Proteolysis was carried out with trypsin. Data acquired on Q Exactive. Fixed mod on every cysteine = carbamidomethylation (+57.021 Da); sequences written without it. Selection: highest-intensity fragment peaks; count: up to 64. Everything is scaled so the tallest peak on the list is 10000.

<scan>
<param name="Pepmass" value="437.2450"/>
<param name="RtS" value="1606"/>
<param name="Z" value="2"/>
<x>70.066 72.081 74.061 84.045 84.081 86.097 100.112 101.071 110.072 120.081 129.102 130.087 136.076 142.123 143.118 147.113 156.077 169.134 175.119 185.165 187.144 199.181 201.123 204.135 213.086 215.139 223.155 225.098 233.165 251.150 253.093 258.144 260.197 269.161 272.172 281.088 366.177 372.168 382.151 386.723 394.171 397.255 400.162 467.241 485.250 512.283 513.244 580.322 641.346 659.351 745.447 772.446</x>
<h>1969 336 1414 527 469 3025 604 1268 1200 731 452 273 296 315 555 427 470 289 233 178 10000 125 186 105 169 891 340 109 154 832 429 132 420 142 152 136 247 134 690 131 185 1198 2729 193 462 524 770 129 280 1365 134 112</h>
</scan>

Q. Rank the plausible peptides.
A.
- TLFDHLK: 0.99

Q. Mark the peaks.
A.
74.061 a1+
84.081 K-NH3 immonium
86.097 L/I immonium
110.072 H immonium
120.081 F immonium
129.102 y1-H2O+
130.087 y1-NH3+
147.113 y1+
187.144 a2+
215.139 b2+
223.155 internal-HL-CO
225.098 internal-DH-CO
251.150 internal-HL
253.093 internal-DH
260.197 y2+
366.177 internal-DHL
386.723 y6++
397.255 y3+
400.162 internal-FDH
512.283 y4+
513.244 internal-LFDH
641.346 y5-H2O+
659.351 y5+

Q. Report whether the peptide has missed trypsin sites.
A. No missed sites.

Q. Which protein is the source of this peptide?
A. fumarate reductase (NADH) (M513_05825, A0A085NAE4), residues 168 to 174.

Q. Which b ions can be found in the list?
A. b2.